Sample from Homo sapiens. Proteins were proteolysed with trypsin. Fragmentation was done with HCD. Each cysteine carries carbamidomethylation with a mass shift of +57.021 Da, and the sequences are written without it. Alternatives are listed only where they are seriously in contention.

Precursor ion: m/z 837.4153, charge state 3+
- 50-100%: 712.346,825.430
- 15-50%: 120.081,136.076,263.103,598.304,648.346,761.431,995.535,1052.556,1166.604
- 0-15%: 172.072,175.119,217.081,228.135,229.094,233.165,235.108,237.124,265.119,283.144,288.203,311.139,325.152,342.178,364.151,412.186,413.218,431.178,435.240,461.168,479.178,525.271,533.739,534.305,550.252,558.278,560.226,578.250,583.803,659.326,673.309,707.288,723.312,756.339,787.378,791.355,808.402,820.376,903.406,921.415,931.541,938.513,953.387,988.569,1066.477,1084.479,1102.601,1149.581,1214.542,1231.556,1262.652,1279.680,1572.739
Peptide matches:
1. FDTDVELTYFLNGGILNYM[Oxidation]IR (0.99)
Mods: oxidation on M19 | Formula: C115H172N26O35S | Calculated mass: 2509.2199 Da | Precursor mass error: +1.7 ppm | Intensity explained: 90% | Cleavages seen: 19 of 20 | Source protein: Cytoplasmic aconitate hydratase (ACO1, P21399) | Position in protein: 865-885 | Species: Homo sapiens | Neutral mass: 2509.224 Da
Fragment matches:
175.119 → y1
288.203 → y2
435.240 → y3
598.304 → y4
712.346 → y5
825.430 → y6
413.218 → y6^2+
938.513 → y7
995.535 → y8
1052.556 → y9
1166.604 → y10
583.803 → y10^2+
1279.680 → y11
263.103 → b2
364.151 → b3
479.178 → b4
578.250 → b5
707.288 → b6
820.376 → b7
921.415 → b8
1084.479 → b9
1231.556 → b10
534.305 → y4-64
648.346 → y5-64
761.431 → y6-64
808.402 → y6-17
931.541 → y8-64
1102.601 → y10-64
1149.581 → y10-17
1262.652 → y11-17
461.168 → b4-18
903.406 → b8-18
1066.477 → b9-18
235.108 → a2
550.252 → a5
172.072 → internal NG
217.081 → internal DT
228.135 → internal LN
229.094 → internal NGG
237.124 → internal TY-28
265.119 → internal TY
283.144 → internal YF-28
311.139 → internal YF
342.178 → internal LNGG
412.186 → internal TYF
431.178 → internal DTDV
525.271 → internal LTYF
120.081 → imm. F
136.076 → imm. Y